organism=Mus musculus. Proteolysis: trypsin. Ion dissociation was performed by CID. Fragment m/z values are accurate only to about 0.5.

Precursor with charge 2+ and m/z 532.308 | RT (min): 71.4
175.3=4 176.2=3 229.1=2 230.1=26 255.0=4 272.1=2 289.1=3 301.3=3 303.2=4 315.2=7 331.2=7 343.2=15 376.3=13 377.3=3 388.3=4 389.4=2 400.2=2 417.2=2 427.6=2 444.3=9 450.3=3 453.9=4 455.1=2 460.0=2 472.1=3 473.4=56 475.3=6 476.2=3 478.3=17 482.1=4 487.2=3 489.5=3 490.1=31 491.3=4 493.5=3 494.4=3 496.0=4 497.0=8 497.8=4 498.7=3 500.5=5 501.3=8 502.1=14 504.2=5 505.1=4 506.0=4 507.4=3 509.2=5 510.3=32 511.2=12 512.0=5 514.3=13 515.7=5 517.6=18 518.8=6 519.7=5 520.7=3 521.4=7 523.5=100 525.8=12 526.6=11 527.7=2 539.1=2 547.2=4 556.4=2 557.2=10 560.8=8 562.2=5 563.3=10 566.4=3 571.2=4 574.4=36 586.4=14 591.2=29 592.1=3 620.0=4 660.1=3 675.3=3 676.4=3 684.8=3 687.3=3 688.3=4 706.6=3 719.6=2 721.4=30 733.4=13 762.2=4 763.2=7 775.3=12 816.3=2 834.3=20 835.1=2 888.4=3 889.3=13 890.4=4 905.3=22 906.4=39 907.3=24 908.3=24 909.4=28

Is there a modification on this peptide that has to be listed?
Yes. To be listed: a TMT 6/10/11-plex tag on the N-terminus.

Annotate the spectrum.
175.3: y1
289.1: y2
376.3: y3
721.4: y6
343.2: b1
444.3: b2
775.3: b5
889.3: b6
315.2: a1
523.5: precursor-H2O++
377.3: y3 13C
890.4: b6 13C

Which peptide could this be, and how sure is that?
{"[+229.1629]-LTPFSNR": "good, 95%"}

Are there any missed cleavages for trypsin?
Zero missed sites.

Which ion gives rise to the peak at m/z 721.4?
At m/z 721.4: y6, corresponding to the last 6 residues (TPFSNR), charge 1+.

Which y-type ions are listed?
y1, y2, y3 and y6.